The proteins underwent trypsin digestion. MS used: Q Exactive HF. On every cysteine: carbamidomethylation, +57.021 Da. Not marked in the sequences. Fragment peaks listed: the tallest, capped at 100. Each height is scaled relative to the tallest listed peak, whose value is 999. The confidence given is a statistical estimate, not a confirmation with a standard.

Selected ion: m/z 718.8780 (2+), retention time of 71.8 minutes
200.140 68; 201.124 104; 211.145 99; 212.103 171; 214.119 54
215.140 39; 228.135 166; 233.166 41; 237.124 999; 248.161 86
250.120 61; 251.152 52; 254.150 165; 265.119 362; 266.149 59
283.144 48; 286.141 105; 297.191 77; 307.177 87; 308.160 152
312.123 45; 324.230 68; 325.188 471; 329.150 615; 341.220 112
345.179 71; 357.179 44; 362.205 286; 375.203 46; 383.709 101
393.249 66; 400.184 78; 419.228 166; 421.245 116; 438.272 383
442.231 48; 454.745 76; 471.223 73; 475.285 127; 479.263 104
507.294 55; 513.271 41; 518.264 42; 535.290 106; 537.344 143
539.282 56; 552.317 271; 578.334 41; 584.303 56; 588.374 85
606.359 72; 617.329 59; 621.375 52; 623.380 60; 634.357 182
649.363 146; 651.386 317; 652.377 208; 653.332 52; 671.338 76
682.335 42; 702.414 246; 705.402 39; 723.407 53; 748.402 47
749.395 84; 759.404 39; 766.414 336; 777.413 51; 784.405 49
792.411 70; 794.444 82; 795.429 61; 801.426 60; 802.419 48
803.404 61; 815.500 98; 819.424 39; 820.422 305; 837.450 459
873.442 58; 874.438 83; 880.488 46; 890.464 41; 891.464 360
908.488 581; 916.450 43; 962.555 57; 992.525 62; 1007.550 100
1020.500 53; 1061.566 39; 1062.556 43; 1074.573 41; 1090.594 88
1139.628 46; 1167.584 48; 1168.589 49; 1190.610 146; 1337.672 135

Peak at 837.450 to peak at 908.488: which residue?
Measured gap 71.038 versus residue mass 71.037: a match to alanine (A).

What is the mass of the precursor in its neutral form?
1435.741 Da, the result of (m/z minus 1.00728) times 2.

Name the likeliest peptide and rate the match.
  NPLLNVDAAVTYF [0.99]

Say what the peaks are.
200.140: internal LN-CO
201.124: internal VT
211.145: internal PL
212.103: b2
214.119: internal NV
228.135: internal LN
237.124: internal TY-CO
265.119: internal TY
286.141: internal VDA
297.191: a3
307.177: b3-H2O
308.160: b3-NH3
324.230: internal PLL
325.188: b3
329.150: y2
341.220: internal LLN
357.179: internal VDAA
400.184: internal NVDA
421.245: b4-NH3
438.272: b4
442.231: internal LNVD
535.290: b5-NH3
537.344: internal PLLNV
552.317: b5
634.357: b6-NH3
651.386: b6
653.332: y6-H2O
671.338: y6
748.402: b7-H2O
749.395: b7-NH3
766.414: b7
820.422: b8-NH3
837.450: b8
880.488: a9
890.464: b9-H2O
891.464: b9-NH3
908.488: b9
1007.550: b10
1090.594: b11-H2O

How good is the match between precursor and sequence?
Calculated m/z: 718.8746; error: +4.7 ppm.

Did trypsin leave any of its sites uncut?
None.

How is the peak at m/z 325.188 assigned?
m/z 325.188 corresponds to b3, i.e. the first 3 residues (NPL), charge 1+.